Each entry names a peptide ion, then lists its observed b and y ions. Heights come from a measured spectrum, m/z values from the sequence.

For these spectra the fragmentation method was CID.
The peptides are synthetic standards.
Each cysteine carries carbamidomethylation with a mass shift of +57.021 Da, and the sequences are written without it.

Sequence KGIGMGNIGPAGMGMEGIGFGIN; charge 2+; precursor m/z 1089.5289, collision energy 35
356.229 <1> b4
450.235 <4> y4
487.270 <7> b5
507.256 <17> y5
527.279 <6> b12^2
544.291 <3> b6
592.799 <1> b13^2
620.340 <4> y6
621.310 <3> b14^2
658.334 <13> b7
677.362 <12> y7
686.830 <2> b15^2
751.352 <4> b16^2
771.418 <59> b8
779.862 <2> b17^2
806.404 <12> y8
828.440 <29> b9
836.404 <10> b18^2
864.915 <12> b19^2
925.492 <11> b10
937.445 <16> y9
938.449 <43> b20^2
966.960 <31> b21^2
994.466 <35> y10
996.530 <36> b11
1023.502 <100> b22^2
1053.551 <20> b12
1125.507 <5> y11
1182.528 <23> y12
1184.591 <42> b13
1241.613 <11> b14
1253.565 <3> y13
1350.618 <25> y14
1372.653 <24> b15
1407.640 <59> y15
1501.696 <38> b16
1520.724 <11> y16
1558.717 <15> b17
1634.766 <4> y17
1671.802 <75> b18
1691.788 <6> y18
1728.823 <11> b19
1822.828 <2> y19
1875.891 <5> b20
1879.850 <4> y20

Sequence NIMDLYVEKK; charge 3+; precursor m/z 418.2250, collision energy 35
228.134 <8> b2
275.208 <1> y2
390.237 <4> y6^2
447.750 <5> y7^2
513.270 <100> y8^2
569.812 <7> y9^2

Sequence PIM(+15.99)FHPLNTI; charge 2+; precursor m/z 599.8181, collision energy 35
211.144 <12> b2
233.150 <9> y2
347.193 <6> y3
358.180 <14> b3
370.183 <8> b6^2
421.232 <1> y7^2
426.725 <12> b7^2
460.277 <4> y4
483.747 <45> b8^2
494.750 <4> y8^2
505.248 <11> b4
534.271 <81> b9^2
551.292 <8> y9^2
557.329 <100> y5
642.307 <85> b5
694.388 <7> y6
739.360 <5> b6
841.457 <16> y7
852.444 <39> b7
966.487 <23> b8
988.492 <40> y8
1067.534 <6> b9
1101.576 <4> y9

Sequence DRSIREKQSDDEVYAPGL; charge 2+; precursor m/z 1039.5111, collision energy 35
357.213 <2> y4
472.251 <2> b4
520.277 <1> y5
550.794 <5> b9^2
608.307 <20> b10^2
628.353 <8> b5
665.821 <23> b11^2
730.342 <10> b12^2
748.388 <4> y7
757.395 <4> b6
779.876 <8> b13^2
803.889 <4> y14^2
861.408 <20> b14^2
863.415 <3> y8
885.490 <2> b7
896.927 <51> b15^2
903.947 <1> y16^2
945.453 <1> b16^2
973.964 <24> b17^2
978.441 <3> y9
981.998 <100> y17^2
1013.549 <4> b8
1100.581 <6> b9
1193.532 <2> y11
1215.608 <21> b10
1321.627 <4> y12
1330.635 <18> b11
1450.670 <2> y13
1459.677 <2> b12
1719.855 <2> y15
1806.887 <2> y16

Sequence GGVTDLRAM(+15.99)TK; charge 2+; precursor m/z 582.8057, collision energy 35
248.160 <11> y2
315.166 <11> b4
368.213 <22> y6^2
385.711 <11> b8^2
425.726 <11> y7^2
430.193 <22> b5
459.229 <11> b9^2
466.233 <33> y4
476.250 <78> y8^2
525.784 <44> y9^2
543.277 <33> b6
554.295 <33> y10^2
622.334 <22> y5
699.378 <33> b7
735.418 <100> y6
770.416 <11> b8
850.445 <33> y7
917.451 <33> b9
951.493 <33> y8
1018.499 <22> b10

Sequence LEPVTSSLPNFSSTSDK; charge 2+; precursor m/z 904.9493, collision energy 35
537.251 <1> y5
540.303 <2> b5
624.284 <3> y6
627.335 <2> b6
714.367 <3> b7
771.352 <1> y7
783.886 <100> y15^2
827.451 <18> b8
848.407 <2> y16^2
885.395 <1> y8
982.448 <34> y9
1095.532 <5> y10
1182.564 <5> y11
1185.615 <1> b11
1269.596 <5> y12
1370.643 <5> y13
1566.765 <2> y15

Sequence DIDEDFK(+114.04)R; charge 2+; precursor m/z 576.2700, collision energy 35
175.119 <7> y1
229.118 <19> b2
344.145 <16> b3
404.701 <2> y5^2
417.257 <17> y2
462.215 <76> y6^2
473.188 <9> b4
489.214 <2> b7^2
518.757 <57> y7^2
564.325 <38> y3
588.215 <7> b5
679.352 <47> y4
735.283 <5> b6
808.395 <37> y5
923.422 <100> y6
977.421 <12> b7

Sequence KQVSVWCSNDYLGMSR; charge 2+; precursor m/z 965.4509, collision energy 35
356.229 <5> b3
393.191 <7> y3
443.261 <5> b4
450.213 <14> y4
488.239 <2> b8^2
521.735 <2> y9^2
542.330 <18> b5
545.261 <5> b9^2
563.297 <20> y5
601.750 <4> y10^2
602.774 <4> b10^2
684.306 <5> b11^2
694.790 <4> y11^2
726.360 <68> y6
728.409 <14> b6
740.848 <2> b12^2
744.324 <4> y12^2
769.359 <14> b13^2
787.840 <11> y13^2
834.879 <5> b14^2
837.374 <14> y14^2
841.387 <20> y7
878.395 <9> b15^2
888.440 <9> b7
901.403 <54> y15^2
975.472 <4> b8
1042.462 <30> y9
1089.515 <4> b9
1202.493 <59> y10
1204.542 <32> b10
1367.605 <7> b11
1388.572 <100> y11
1480.689 <9> b12
1487.641 <11> y12
1574.673 <32> y13
1668.751 <5> b14
1673.741 <20> y14
1755.783 <5> b15
1801.800 <4> y15

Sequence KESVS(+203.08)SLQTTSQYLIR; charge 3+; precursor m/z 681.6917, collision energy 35
201.147 <2> y3^2
258.145 <4> b2
282.679 <1> y4^2
288.203 <73> y2
345.177 <5> b3
346.708 <4> y5^2
390.224 <17> y6^2
401.287 <53> y3
411.198 <6> b6^2
440.748 <26> y7^2
444.245 <5> b4
467.740 <5> b7^2
491.272 <41> y8^2
531.769 <32> b8^2
555.301 <23> y9^2
564.350 <86> y4
582.293 <26> b9^2
611.843 <7> y10^2
632.817 <17> b10^2
655.359 <23> y11^2
676.333 <4> b11^2
692.409 <54> y5
734.357 <4> b5
740.362 <32> b12^2
779.441 <100> y6
800.415 <42> y12^2
821.389 <5> b6
821.894 <33> b13^2
849.949 <20> y13^2
878.436 <48> b14^2
880.489 <60> y7
893.465 <34> y14^2
934.473 <15> b7
934.978 <47> b15^2
957.986 <9> y15^2
981.536 <66> y8
1062.531 <34> b8
1109.595 <6> y9
1163.579 <12> b9
1264.627 <2> b10
1351.659 <4> b11

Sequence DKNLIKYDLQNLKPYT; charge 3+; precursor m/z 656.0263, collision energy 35
244.129 <7> b2
283.129 <3> y2
356.721 <2> b6^2
358.172 <4> b3
380.182 <25> y3
432.235 <2> y7^2
438.253 <2> b7^2
471.256 <9> b4
488.777 <2> y8^2
495.766 <14> b8^2
508.277 <19> y4
552.308 <5> b9^2
584.340 <24> b5
616.338 <54> b10^2
621.361 <22> y5
627.822 <3> y10^2
673.359 <9> b11^2
691.869 <22> y11^2
712.435 <7> b6
729.901 <24> b12^2
735.404 <32> y6
748.411 <37> y12^2
793.949 <37> b13^2
804.953 <33> y13^2
842.475 <5> b14^2
861.975 <100> y14^2
863.462 <47> y7
875.499 <12> b7
924.007 <52> b15^2
926.022 <3> y15^2
976.546 <9> y8
990.525 <8> b8
1091.573 <3> y9
1103.609 <7> b9
1231.668 <3> b10
1254.636 <4> y10
1345.711 <2> b11
1458.795 <1> b12

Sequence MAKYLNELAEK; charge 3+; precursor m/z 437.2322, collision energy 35
147.113 <2> y1
203.085 <4> b2
230.642 <1> y4^2
276.155 <2> y2
347.193 <19> y3
352.185 <8> y6^2
361.189 <3> b6^2
425.710 <13> b7^2
460.277 <19> y4
482.252 <3> b8^2
517.771 <1> b9^2
554.306 <40> y9^2
582.292 <5> b10^2
589.319 <100> y5
607.327 <2> b5
703.362 <4> y6
721.370 <2> b6
850.413 <3> b7
979.509 <2> y8

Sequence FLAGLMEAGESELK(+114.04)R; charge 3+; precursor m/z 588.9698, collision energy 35
175.119 <1> y1
261.160 <17> b2
330.195 <2> y4^2
332.197 <3> b3
373.711 <3> y5^2
389.218 <3> b4
417.257 <3> y2
438.233 <1> y6^2
466.743 <3> y7^2
502.302 <10> b5
530.341 <6> y3
566.783 <9> y9^2
632.304 <16> y10^2
633.343 <3> b6
659.383 <5> y4
688.846 <4> y11^2
717.356 <30> y12^2
746.416 <3> y5
752.875 <100> y13^2
762.385 <9> b7
795.895 <2> b14^2
809.417 <7> y14^2
833.423 <2> b8
932.480 <4> y7
1003.517 <2> y8